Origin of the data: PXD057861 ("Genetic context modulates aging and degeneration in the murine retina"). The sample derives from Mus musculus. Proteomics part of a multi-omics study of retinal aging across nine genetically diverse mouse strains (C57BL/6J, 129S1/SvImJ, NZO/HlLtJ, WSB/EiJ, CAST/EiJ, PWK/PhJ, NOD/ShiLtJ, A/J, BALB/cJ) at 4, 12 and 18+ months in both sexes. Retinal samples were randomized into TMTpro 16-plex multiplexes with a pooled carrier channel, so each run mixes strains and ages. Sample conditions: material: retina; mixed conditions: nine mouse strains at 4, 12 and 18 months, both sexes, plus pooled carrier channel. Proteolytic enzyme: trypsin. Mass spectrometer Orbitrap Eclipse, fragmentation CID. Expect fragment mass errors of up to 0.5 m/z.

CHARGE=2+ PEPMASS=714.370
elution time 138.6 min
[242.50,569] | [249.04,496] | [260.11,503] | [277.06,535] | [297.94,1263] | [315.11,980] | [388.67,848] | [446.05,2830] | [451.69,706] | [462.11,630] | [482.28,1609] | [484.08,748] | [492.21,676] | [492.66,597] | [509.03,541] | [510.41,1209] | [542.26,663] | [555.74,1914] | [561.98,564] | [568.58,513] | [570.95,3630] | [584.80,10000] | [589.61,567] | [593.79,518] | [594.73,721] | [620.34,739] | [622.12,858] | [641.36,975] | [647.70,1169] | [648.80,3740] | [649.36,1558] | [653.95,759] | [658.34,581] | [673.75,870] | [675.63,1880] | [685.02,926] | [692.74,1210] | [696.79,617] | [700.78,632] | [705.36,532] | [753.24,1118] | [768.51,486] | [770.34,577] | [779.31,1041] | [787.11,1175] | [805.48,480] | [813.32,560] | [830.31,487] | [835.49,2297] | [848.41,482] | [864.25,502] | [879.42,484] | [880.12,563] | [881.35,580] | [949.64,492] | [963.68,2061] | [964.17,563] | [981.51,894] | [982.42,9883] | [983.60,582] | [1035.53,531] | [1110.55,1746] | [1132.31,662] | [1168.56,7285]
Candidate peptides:
1) [TMTpro]-LDAAC[Carbamidomethyl]FWQI [0.95]
Mods: a TMTpro tag on the N-terminus and carbamidomethylation on C5
From protein: Secretagogin (Scgn, Q91WD9)
Protein positions: 12-20
Neutral mass: 1426.725 Da
Specificity: one end was not made by the enzyme
Fragment ions:
[242.50,569] <n/a> | [249.04,496] <n/a> | [260.11,503] <y2> | [277.06,535] <n/a> | [297.94,1263] <n/a> | [315.11,980] <n/a> | [388.67,848] <n/a> | [446.05,2830] <y3> | [451.69,706] <n/a> | [462.11,630] <n/a> | [482.28,1609] <n/a> | [484.08,748] <n/a> | [492.21,676] <n/a> | [492.66,597] <n/a> | [509.03,541] <n/a> | [510.41,1209] <n/a> | [542.26,663] <n/a> | [555.74,1914] <n/a> | [561.98,564] <n/a> | [568.58,513] <n/a> | [570.95,3630] <n/a> | [584.80,10000] <n/a> | [589.61,567] <n/a> | [593.79,518] <n/a> | [594.73,721] <n/a> | [620.34,739] <n/a> | [622.12,858] <n/a> | [641.36,975] <n/a> | [647.70,1169] <n/a> | [648.80,3740] <n/a> | [649.36,1558] <n/a> | [653.95,759] <n/a> | [658.34,581] <n/a> | [673.75,870] <n/a> | [675.63,1880] <n/a> | [685.02,926] <n/a> | [692.74,1210] <n/a> | [696.79,617] <n/a> | [700.78,632] <n/a> | [705.36,532] <prec-H2O 2+> | [753.24,1118] <y5> | [768.51,486] <n/a> | [770.34,577] <n/a> | [779.31,1041] <n/a> | [787.11,1175] <n/a> | [805.48,480] <n/a> | [813.32,560] <n/a> | [830.31,487] <n/a> | [835.49,2297] <b5> | [848.41,482] <n/a> | [864.25,502] <n/a> | [879.42,484] <n/a> | [880.12,563] <n/a> | [881.35,580] <n/a> | [949.64,492] <n/a> | [963.68,2061] <n/a> | [964.17,563] <n/a> | [981.51,894] <n/a> | [982.42,9883] <b6> | [983.60,582] <b6 isotope> | [1035.53,531] <n/a> | [1110.55,1746] <n/a> | [1132.31,662] <n/a> | [1168.56,7285] <b7>